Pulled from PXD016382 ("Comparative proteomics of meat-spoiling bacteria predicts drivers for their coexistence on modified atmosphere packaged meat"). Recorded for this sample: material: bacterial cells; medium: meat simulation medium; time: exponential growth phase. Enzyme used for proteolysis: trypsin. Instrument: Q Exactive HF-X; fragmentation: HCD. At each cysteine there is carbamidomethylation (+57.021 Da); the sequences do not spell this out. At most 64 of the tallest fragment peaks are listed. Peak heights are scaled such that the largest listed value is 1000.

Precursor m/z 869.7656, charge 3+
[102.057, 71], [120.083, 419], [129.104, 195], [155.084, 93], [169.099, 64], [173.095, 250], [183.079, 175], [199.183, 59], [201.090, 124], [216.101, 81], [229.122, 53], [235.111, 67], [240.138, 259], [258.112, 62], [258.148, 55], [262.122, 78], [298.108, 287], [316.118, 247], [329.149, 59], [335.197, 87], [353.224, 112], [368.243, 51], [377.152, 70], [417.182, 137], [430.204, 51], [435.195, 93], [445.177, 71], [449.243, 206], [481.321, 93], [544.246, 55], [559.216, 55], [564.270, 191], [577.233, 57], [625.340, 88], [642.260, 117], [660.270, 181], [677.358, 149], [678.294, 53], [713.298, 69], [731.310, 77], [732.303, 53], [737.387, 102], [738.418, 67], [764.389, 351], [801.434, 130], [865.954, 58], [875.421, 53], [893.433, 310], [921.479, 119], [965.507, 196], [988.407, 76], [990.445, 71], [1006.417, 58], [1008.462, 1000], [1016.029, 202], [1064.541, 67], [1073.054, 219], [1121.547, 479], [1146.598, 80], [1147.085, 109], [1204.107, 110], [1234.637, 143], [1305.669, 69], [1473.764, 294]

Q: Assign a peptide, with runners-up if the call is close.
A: EADFNTAQEKPAALIDESLDNSTK
Chance of being right: 99%

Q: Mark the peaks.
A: {"y9": 1008.462, "y10": 1121.547, "imm F": 120.083, "y7": 764.389, "y8": 893.433, "y14": 1473.764, "b3-H2O": 298.108, "int(PAA)": 240.138, "a2": 173.095, "b3": 316.118, "y20^2": 1073.054, "y4": 449.243, "y19^2": 1016.029, "y18^2": 965.507, "y1-H2O": 129.104, "y5": 564.270, "b6-H2O": 660.270, "b2-H2O": 183.079, "y6": 677.358, "y11": 1234.637, "y15^2": 801.434, "b2": 201.090, "y17-NH3^2": 921.479, "int(PAAL)": 353.224, "y22^2": 1204.107, "y14^2": 737.387, "y3": 335.197, "int(NT)": 216.101, "y21^2": 1146.598, "int(FN)": 262.122, "b7-H2O": 731.310, "b9-H2O": 988.407, "b4-H2O": 445.177, "a1": 102.057, "y9-H2O": 990.445, "int(DFN)": 377.152, "y12": 1305.669, "y20-NH3^2": 1064.541, "int(PA)": 169.099, "int(QE)": 258.112, "int(AQE)": 329.149, "b9": 1006.417, "y16^2": 865.954, "b5": 577.233, "int(EK)": 258.148, "int(ID)": 229.122, "y8-H2O": 875.421}

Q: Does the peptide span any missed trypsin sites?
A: There are none.

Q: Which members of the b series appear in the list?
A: b2, b3, b5 and b9.